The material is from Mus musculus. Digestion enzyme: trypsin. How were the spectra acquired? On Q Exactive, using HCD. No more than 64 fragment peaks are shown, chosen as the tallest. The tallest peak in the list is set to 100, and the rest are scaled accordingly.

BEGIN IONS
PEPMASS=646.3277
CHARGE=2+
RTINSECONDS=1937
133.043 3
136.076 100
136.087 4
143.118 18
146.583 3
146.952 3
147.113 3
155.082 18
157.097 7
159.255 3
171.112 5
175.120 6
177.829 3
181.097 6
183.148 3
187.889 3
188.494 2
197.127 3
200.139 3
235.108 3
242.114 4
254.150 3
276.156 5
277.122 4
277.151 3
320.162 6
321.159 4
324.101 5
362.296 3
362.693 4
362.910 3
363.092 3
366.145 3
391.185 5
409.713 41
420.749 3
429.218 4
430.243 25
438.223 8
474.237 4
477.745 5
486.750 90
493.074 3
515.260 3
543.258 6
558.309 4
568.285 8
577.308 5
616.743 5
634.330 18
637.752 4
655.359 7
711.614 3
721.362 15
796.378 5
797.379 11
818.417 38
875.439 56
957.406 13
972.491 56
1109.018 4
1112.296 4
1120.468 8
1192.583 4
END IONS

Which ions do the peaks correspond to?
mz,ion
175.12,y1 +R
430.24,y4 +PGT
577.31,y5 +F
634.33,y6 +G
721.36,y7 +S
818.42,y8 +P
409.71,y8(2+)
875.44,y9 +G
438.22,y9(2+)
972.49,y10 +P
486.75,y10(2+)
568.29,y11(2+) +Y
1192.58,y12 +G
157.10,b2 +VG
320.16,b3 +Y
474.24,b5 +PG
429.22,y9-H2O(2+)
477.75,y10-H2O(2+)
155.08,int PG
242.11,int GPS
543.26,int PGPSGF
136.08,imm. Y

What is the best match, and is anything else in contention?
VGYPGPSGFPGTR, firm

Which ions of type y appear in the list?
y1, y4, y5, y6, y7, y8, y9, y10, y11 and y12.

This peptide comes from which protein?
Collagen alpha-2(IV) chain (Col4a2, P08122), residues 457 to 469.